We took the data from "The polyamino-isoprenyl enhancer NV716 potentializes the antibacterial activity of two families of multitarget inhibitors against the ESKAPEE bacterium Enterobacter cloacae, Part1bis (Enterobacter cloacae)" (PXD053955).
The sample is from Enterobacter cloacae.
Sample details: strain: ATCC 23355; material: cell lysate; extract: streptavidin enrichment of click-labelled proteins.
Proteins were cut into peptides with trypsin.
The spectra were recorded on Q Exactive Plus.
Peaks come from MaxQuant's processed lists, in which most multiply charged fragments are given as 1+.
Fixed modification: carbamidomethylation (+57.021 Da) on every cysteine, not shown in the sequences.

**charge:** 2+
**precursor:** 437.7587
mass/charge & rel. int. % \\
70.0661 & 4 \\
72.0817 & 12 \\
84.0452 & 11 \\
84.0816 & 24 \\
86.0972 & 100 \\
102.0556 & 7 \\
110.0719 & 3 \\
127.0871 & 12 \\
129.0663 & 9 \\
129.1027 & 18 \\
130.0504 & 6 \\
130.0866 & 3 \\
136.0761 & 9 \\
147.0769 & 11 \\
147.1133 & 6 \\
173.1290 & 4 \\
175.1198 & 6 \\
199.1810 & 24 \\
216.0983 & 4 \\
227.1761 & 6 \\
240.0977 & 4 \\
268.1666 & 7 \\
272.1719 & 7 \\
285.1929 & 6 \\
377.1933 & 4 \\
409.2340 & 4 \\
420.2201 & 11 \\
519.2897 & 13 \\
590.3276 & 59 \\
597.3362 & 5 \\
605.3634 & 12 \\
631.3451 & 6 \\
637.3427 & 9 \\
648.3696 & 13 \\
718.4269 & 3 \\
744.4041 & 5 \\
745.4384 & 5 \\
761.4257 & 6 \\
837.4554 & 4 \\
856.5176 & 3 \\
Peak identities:
imm. L/I: 86.0972
y5: 590.3276
imm. K-NH3: 84.0816
y1-H2O: 129.1027
y4: 519.2897
b2-NH3: 268.1666
y6: 761.4257
y1: 147.1133
b2: 285.1929
y6-NH3: 744.4041
y1-NH3: 130.0866
Leading candidate: IK[Carbamyl]ATDRK [highly likely]
Modified residues: carbamylation on K2
Calculated mass: 873.5032 Da
Share of listed intensity explained: 53%
Bonds covered: 4 of 6